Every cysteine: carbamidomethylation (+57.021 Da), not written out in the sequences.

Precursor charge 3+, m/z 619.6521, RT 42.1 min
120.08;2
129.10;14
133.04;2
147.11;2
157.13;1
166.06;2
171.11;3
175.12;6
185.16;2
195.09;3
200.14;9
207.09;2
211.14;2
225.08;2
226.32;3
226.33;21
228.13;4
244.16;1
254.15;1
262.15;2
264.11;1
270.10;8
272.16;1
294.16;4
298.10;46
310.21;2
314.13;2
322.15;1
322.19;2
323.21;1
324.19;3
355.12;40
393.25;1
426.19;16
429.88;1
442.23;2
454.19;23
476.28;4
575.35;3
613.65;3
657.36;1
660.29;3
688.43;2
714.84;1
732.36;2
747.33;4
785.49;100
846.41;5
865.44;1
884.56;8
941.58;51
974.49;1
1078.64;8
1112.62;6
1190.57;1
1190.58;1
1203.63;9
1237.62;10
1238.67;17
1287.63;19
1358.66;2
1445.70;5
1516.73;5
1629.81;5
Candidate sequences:
1. QVLASAPTDKNLCHFR (very high, 99%)
Modified residues: only the fixed ones; Theoretical neutral mass: 1855.9363 Da; Mass error: -1.0 ppm; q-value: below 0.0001; Observed mass: 1855.934 Da; Order taken from the database: Q1-V2, T8-D9, C13-H14
Fragment matches: [(175.12, "y1"), (322.19, "y2"), (732.36, "y5"), (846.41, "y6"), (974.49, "y7"), (1190.58, "y9"), (1287.63, "y10"), (1358.66, "y11"), (1445.70, "y12"), (1516.73, "y13"), (1629.81, "y14"), (228.13, "b2"), (1238.67, "b12"), (714.84, "y12-17^2"), (323.21, "b3-18"), (324.19, "b3-17"), (865.44, "b9-18"), (200.14, "a2"), (613.65, "precursor-18^3"), (120.08, "F immonium"), (133.04, "C(cam) immonium")]
Looks chimeric with: CHGVPLVTISR (2+, m/z 619.84): y2 262.15, b2 298.10, b3 355.12, b4 454.19, y4 476.28, y5 575.35, y6 688.43, y7 785.49, y8 884.56, y9 941.58, y10 1078.64

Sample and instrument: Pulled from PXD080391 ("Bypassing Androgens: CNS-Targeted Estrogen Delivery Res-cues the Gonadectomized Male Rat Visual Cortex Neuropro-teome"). The sample was taken from Rattus norvegicus. Experimental condition: strain: Brown Norway; material: visual cortex. Proteolysis was carried out with trypsin. Measurements were performed with Orbitrap Exploris 480 as the instrument.